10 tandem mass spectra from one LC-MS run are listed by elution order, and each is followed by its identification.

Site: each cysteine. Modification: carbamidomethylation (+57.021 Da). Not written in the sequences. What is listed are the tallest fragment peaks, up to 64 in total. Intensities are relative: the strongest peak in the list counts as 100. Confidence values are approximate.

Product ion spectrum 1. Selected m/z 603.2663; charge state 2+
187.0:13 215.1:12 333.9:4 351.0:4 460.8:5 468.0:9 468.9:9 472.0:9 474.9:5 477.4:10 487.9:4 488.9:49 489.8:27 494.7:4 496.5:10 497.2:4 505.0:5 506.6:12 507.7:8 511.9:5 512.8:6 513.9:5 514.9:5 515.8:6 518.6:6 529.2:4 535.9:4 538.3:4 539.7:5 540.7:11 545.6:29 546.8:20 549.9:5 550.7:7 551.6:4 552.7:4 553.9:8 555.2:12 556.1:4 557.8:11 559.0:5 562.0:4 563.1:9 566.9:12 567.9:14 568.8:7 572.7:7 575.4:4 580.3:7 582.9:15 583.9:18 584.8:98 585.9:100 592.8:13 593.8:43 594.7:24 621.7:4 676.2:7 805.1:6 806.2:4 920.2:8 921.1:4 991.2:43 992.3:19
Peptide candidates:
- TIADEENEER (highly likely, 90%)
Mods: none
Formula: C47H76N14O23
Precursor mass error: -2.3 ppm
Annotation: a2 187.0; b2 215.1; y8++ 496.5; y4-H2O 529.2; y9++ 552.7; prec-H2O++ 593.8; y5 676.2; y7 920.2; y7 13C 921.1; y8 991.2; y8 13C 992.3

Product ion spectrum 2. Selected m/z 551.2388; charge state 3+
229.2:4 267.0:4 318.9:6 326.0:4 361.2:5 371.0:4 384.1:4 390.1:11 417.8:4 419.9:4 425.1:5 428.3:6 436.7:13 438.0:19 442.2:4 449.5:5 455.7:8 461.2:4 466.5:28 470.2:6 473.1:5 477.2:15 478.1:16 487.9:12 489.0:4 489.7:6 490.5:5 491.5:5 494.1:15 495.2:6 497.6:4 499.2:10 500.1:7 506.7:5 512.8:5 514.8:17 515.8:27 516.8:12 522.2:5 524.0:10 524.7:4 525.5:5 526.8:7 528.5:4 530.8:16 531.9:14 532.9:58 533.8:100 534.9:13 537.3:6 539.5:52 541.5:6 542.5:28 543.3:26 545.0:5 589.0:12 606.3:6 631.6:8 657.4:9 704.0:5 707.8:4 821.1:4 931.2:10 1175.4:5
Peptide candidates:
- TTQENEDLDESTNR (highly likely, 90%)
Mods: none
Formula: C63H102N20O32
Precursor mass error: -1.4 ppm
Annotation: y6++ 361.2; y3 390.1; y7++ 417.8; b8++ or y8-H2O++ 466.5; y4 477.2; b9-H2O++ 514.8; b9++ 524.0; y9-H2O++ 530.8; y9++ 539.5; y5 606.3; b11++ 631.6; b8 931.2; b10 1175.4

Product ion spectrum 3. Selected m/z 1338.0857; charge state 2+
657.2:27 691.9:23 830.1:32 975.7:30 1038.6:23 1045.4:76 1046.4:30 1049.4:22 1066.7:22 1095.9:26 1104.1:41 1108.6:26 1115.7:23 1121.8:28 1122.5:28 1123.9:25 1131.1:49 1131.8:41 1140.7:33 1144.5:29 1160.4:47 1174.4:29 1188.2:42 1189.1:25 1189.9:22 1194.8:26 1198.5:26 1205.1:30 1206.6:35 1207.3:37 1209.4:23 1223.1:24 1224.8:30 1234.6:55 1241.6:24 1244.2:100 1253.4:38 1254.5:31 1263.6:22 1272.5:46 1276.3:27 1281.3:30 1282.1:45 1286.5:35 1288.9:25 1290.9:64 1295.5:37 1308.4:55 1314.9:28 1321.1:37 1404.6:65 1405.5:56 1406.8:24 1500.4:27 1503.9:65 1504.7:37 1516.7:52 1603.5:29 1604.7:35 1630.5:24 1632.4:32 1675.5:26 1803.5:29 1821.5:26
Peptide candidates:
- NGEDAEEKEAVVEDDSAGSSPNAAAGR (highly likely, 90%)
Mods: none
Formula: C105H167N33O49
Precursor mass error: -0.8 ppm
Source protein: Uncharacterized protein (A0A220K8J2)
Annotation: y12 1045.4; y12 13C 1046.4; a11 1144.5; y13 1160.4; y24++ 1188.2; y26++ 1281.3; y15 1404.6; y15 13C 1405.5; y16 1503.9; b15 1630.5

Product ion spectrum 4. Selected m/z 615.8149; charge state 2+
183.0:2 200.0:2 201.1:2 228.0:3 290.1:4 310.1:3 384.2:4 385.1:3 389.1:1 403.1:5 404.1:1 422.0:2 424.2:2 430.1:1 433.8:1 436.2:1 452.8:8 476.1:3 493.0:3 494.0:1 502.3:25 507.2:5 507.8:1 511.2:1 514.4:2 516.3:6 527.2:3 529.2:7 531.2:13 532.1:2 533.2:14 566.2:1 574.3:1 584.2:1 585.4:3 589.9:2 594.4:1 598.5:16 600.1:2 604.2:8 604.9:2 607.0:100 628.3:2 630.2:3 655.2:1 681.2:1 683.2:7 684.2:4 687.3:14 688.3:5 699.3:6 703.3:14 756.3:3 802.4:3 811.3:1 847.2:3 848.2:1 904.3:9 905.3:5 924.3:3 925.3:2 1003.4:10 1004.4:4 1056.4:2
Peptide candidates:
- QVVGCGVQLDR (almost certain, 99%)
Mods: only the fixed ones
Formula: C50H87N17O17S
Precursor mass error: -2.8 ppm
Source protein: Uncharacterized protein (PIBRA_LOCUS324, A0A9P0SHD0)
Annotation: b2 228.0; y2 290.1; b3-NH3 310.1; b4 384.2; y3 403.1; y3 13C 404.1; y8++ 452.8; y9++ 502.3; b5-NH3 527.2; y4 531.2; y4 13C 532.1; prec-H2O++ 607.0; y5 630.2; b7-NH3 683.2; b7-NH3 13C 684.2; y6 687.3; y6 13C 688.3; y7 847.2; y7 13C 848.2; y8 904.3; y8 13C 905.3; b9-NH3 924.3; b9-NH3 13C 925.3; y9 1003.4; y9 13C 1004.4; b10 1056.4

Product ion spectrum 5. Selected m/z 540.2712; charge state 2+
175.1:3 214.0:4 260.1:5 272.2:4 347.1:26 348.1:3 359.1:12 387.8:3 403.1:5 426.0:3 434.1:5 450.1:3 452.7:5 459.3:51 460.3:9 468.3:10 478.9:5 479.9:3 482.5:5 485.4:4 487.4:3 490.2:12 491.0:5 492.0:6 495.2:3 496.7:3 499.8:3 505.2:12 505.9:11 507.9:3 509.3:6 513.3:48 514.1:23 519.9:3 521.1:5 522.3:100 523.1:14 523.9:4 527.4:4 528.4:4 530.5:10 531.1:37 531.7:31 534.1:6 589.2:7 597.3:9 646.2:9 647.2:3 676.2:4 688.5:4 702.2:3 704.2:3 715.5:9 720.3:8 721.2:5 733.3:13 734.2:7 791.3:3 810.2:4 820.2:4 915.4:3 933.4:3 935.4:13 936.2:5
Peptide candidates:
- GSSDSWLSIK (almost certain, 99%)
Mods: none
Formula: C47H74N12O17
Precursor mass error: -1.5 ppm
Source protein: Uncharacterized protein (PIBRA_LOCUS324, A0A9P0SHD0)
Annotation: b3-H2O 214.0; y2 260.1; y3 or b4 347.1; b5 434.1; y8-H2O++ 459.3; y8++ 468.3; prec-H2O++ 531.1; y5 646.2; y5 13C 647.2; y6-H2O or b7-H2O 715.5; b7 or y6 733.3; b8 820.2; b9-H2O 915.4; b9 933.4; y8 935.4; y8 13C 936.2

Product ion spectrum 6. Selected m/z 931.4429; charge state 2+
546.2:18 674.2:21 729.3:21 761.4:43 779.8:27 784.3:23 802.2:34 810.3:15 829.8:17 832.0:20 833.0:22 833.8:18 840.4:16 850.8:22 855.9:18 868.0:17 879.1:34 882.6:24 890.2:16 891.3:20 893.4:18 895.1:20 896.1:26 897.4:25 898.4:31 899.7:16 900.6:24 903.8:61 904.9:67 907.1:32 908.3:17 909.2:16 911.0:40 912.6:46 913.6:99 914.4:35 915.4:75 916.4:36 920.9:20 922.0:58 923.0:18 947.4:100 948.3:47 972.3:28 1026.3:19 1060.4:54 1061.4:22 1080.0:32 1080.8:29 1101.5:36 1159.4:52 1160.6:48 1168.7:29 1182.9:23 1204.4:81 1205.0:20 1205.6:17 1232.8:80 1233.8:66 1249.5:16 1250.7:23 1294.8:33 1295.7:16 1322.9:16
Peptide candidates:
- GEWSSGVVLGESQNWAR (highly likely, 90%)
Mods: none
Formula: C81H120N24O27
Precursor mass error: -2.3 ppm
Annotation: y4 546.2; y5 674.2; y6 761.4; b8-H2O 784.3; b8 802.2; y7 890.2; b9 915.4; b9 13C 916.4; y8 947.4; y8 13C 948.3; b10 972.3; y9 1060.4; y9 13C 1061.4; b11 1101.5; y10 1159.4; y10 13C 1160.6

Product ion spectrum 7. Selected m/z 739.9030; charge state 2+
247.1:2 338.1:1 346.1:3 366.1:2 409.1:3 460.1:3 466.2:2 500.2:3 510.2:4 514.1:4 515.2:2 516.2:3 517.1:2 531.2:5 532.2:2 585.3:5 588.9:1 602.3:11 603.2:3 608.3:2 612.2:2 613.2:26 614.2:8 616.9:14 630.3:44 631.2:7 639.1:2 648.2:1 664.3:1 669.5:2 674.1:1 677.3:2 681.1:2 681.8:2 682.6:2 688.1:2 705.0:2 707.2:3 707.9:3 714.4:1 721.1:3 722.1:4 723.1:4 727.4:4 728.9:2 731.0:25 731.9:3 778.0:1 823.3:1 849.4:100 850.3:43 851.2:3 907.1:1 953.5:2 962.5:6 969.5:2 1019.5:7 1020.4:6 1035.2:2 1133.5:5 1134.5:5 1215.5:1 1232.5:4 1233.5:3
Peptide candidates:
- VFVNGIPLETSFR (almost certain, 99%)
Mods: none
Formula: C69H107N17O19
Precursor mass error: -1.0 ppm
Annotation: b2 247.1; b3 346.1; y3 409.1; b4 460.1; b5-NH3 500.2; y4 510.2; a6 602.3; b6-NH3 613.2; b6-NH3 13C 614.2; y11++ 616.9; b6 630.3; b6 13C 631.2; b7 727.4; prec-H2O++ 731.0; y7 849.4; y7 13C 850.3; y8 962.5; y9 1019.5; y10 1133.5; y11 1232.5; y11 13C 1233.5

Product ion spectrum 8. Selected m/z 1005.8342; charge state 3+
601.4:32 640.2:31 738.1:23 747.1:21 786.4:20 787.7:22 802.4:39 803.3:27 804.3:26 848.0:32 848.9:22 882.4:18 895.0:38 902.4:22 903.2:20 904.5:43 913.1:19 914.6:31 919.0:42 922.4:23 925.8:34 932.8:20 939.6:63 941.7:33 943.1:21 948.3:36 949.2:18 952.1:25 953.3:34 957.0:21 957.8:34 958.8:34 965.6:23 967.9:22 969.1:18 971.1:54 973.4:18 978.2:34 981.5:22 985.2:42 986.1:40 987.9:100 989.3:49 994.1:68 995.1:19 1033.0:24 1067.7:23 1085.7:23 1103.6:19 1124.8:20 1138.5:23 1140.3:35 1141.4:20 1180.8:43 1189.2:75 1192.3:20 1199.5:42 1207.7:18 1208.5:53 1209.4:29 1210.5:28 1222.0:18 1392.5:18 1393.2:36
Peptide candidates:
- STHGFAPPSPSLGLGSLSLANANAQSTGYGR (highly likely, 90%)
Mods: none
Formula: C130H203N39O44
Precursor mass error: -1.3 ppm
Source protein: Uncharacterized protein (A0A220K8N2)
Annotation: b6 601.4; y6 640.2; b9 882.4; b19++ 904.5; y19++ 919.0; b20++ 939.6; y9 953.3; y22++ 1067.7; b24++ 1124.8; y11 1138.5; y25++ 1208.5

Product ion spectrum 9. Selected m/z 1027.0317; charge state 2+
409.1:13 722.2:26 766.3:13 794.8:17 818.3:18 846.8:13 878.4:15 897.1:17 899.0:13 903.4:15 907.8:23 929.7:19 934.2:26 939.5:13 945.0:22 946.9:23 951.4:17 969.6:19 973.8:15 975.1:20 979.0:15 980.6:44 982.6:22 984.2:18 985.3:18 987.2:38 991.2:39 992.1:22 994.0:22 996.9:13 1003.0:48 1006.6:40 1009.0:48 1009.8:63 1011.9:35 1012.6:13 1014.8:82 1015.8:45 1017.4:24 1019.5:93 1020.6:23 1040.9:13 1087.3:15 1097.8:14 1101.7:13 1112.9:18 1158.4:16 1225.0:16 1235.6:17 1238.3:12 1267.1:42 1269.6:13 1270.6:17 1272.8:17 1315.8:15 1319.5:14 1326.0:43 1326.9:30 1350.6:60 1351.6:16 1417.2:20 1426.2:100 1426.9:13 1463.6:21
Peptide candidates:
- FLSQNIDSEPSLSILYAR (highly likely, 90%)
Mods: none
Formula: C92H145N23O30
Precursor mass error: -1.9 ppm
Source protein: Uncharacterized protein (PIBRA_LOCUS11083, A0A9P0TT84)
Annotation: y3 409.1; y6 722.2; b7 818.3; y16++ 897.1; b9-NH3 1017.4; y9 1019.5; y9 13C 1020.6; y11 1235.6; y12 1350.6; y12 13C 1351.6; y13 1463.6

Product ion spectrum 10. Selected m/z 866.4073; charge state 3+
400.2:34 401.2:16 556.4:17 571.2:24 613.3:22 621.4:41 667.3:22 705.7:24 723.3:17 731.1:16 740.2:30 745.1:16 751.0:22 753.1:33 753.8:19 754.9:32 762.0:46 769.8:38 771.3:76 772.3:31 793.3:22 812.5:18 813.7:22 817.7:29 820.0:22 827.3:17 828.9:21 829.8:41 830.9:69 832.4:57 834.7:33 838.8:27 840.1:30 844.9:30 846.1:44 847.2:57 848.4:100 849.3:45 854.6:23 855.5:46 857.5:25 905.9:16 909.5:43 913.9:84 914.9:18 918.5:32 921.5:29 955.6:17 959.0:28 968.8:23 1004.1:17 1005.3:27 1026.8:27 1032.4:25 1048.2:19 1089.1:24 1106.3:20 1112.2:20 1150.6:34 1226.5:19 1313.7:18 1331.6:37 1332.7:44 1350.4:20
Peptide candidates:
- LGCFNAVFDYYQSNFGTPNLAAK (highly likely, 90%)
Mods: only the fixed ones
Formula: C119H169N29O35S
Precursor mass error: -2.2 ppm
Source protein: Mitochondrial 2-oxoglutarate/malate carrier protein (PMACD_LOCUS9392, A0A821TQG0)
Annotation: y6 613.3; y13++ 705.7; b12++ 740.2; y8 771.3; y8 13C 772.3; y15++ 844.9; b8 or y16-H2O++ 909.5; b15++ 913.9; y9 or y16++ 918.5; y10 1032.4; b22++ 1226.5; b11 1350.4

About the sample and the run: Sampled organism(s): Pieris rapae rapae. Sample conditions: health: wild-caught adult male. The proteins underwent trypsin digestion. Mass spectrometer Orbitrap Fusion Lumos, fragmentation CID. Expect fragment mass errors of up to 0.5 m/z.